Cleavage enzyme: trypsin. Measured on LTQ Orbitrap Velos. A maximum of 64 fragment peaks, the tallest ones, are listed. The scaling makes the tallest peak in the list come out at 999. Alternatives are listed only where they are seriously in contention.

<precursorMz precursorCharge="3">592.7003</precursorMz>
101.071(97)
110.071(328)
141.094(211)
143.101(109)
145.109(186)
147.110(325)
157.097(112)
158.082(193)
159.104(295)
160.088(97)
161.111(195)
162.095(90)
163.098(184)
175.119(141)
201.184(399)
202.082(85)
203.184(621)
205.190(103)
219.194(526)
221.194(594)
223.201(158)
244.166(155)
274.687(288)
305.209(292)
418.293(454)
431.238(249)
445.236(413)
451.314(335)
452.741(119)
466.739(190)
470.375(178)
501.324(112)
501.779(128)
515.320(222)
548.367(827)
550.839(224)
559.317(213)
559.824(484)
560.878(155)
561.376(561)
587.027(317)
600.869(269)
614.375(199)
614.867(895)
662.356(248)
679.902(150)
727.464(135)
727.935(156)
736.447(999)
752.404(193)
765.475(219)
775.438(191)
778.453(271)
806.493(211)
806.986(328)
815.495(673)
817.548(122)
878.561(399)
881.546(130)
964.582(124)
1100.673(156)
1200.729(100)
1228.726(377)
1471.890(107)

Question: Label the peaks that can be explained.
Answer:
451.31,y1+ +K(itraq8)
548.37,y2+ +P
274.69,y2++
679.90,y9++
418.29,b1+ +(itraq8)-I
515.32,b6++
1100.67,b7+ +A
550.84,b7++
1228.73,b8+ +Q
614.87,b8++
1200.73,a8+
587.03,prec-NH3+++
101.07,imm. Q
305.21,tag ion

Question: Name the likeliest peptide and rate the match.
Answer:
* (itraq8)-IIRVNEAQPK(itraq8): 95%